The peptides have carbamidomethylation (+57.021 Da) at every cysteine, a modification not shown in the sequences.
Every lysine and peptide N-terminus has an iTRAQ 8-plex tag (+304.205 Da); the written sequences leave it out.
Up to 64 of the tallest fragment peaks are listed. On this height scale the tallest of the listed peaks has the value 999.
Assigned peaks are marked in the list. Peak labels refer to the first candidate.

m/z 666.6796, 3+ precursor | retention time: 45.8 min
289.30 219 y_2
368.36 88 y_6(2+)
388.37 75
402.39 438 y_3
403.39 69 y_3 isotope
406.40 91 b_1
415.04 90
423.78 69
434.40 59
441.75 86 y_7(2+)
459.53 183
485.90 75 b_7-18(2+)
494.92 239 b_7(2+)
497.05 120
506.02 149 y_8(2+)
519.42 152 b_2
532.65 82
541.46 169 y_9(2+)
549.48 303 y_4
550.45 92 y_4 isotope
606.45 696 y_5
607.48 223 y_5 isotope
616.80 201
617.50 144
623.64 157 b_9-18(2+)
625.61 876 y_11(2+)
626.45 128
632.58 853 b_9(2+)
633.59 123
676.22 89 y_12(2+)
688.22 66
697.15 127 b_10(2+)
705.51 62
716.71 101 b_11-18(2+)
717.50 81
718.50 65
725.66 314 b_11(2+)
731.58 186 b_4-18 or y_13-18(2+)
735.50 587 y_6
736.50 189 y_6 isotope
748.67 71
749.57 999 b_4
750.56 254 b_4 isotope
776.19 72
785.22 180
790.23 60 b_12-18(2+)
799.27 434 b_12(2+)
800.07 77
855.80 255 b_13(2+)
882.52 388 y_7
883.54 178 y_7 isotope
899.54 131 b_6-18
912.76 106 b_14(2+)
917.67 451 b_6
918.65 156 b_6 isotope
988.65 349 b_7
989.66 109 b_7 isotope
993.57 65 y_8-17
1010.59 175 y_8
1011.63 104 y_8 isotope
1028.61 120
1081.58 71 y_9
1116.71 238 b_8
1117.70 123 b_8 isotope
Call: TLETPAAQM(+15.99)EGFLNR
Estimated confidence: almost certain
PTMs: oxidation on M9
Formula: C79[13C]7H140N23[15N]O28S
Monoisotopic mass: 1997.0195 Da
Precursor mass error: -1.3 ppm
Explained intensity: 84%
Backbone bonds with an ion: 13 of 14
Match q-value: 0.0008
From protein: Spectrin beta chain (Sptbn1, A6JQC5)
Residues: 2191-2205

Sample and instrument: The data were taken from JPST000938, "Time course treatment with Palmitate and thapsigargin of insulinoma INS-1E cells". The biological source of the sample is Rattus rattus. The sample was digested using trypsin. Fragmentation: CID; instrument: LTQ Orbitrap Velos. Low-resolution MS/MS; allow 0.5 m/z on fragment masses.